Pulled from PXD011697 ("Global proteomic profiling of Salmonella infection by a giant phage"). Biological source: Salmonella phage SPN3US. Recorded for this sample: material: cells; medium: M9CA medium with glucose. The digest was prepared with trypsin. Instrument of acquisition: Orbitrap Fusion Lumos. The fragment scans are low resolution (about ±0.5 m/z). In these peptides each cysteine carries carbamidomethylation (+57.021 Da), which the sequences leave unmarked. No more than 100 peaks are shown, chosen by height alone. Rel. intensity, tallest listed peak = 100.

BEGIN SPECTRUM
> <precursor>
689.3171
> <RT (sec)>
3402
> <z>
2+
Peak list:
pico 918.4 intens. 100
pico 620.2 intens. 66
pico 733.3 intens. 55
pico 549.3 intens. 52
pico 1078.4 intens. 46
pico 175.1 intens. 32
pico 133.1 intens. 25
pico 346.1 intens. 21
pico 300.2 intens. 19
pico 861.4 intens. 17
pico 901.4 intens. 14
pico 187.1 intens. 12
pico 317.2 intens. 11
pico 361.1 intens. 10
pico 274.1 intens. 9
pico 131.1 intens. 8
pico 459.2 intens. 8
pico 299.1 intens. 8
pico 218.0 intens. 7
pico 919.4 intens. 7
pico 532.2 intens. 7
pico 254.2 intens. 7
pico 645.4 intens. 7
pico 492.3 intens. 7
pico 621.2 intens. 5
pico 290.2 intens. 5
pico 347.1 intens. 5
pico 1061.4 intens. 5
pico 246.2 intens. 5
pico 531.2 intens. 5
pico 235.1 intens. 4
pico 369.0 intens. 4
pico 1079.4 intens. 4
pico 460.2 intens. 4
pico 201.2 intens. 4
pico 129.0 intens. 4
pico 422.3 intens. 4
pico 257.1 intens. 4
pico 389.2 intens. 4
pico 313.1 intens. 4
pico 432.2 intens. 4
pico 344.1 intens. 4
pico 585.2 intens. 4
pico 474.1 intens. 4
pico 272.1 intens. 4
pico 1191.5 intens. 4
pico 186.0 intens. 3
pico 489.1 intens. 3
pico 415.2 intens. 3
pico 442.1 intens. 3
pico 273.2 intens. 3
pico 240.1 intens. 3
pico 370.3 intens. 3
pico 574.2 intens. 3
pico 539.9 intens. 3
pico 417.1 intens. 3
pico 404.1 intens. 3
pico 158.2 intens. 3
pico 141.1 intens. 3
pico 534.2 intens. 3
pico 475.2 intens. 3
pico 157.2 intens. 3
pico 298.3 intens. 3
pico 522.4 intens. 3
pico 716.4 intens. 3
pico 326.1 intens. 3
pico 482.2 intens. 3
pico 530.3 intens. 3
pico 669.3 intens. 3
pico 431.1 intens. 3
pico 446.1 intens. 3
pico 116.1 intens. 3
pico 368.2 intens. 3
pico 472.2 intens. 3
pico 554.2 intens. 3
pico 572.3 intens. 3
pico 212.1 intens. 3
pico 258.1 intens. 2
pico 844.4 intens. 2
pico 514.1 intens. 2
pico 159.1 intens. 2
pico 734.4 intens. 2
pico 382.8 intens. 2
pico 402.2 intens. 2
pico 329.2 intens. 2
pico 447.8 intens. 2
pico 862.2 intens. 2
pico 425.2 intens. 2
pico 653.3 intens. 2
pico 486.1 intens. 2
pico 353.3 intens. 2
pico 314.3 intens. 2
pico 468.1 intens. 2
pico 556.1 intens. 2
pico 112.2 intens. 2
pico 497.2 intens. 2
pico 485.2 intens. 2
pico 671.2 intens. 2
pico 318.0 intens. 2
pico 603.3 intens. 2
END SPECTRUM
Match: ADLCGQLAGMADR
Assignment confidence: 99%
Calculated mass: 1376.6177 Da | Explained intensity: 62% | Precursor neutral mass: 1376.620 Da | Order not fixed by the main ion series: A1-D2
Interpreted peaks: 918.4 y_9+ | 620.2 y_6+ | 733.3 y_7+ | 549.3 y_5+ | 1078.4 y_10+ | 175.1 y_1+ | 300.2 b_3+ | 861.4 y_8+ | 901.4 y_9-NH3+ | 187.1 b_2+ | 361.1 y_3+ | 919.4 y_9+ iso1 | 532.2 y_5-NH3+ | 492.3 y_4+ | 621.2 y_6+ iso1 | 290.2 y_2+ | 1061.4 y_10-NH3+ | 1079.4 y_10+ iso1 | 432.2 a_4+ | 344.1 y_3-NH3+ | 1191.5 y_11+ | 489.1 a_5+ | 442.1 b_4-H2O+ | 716.4 y_7-NH3+ | 844.4 y_8-NH3+ | 734.4 y_7+ iso1 | 862.2 y_8+ iso1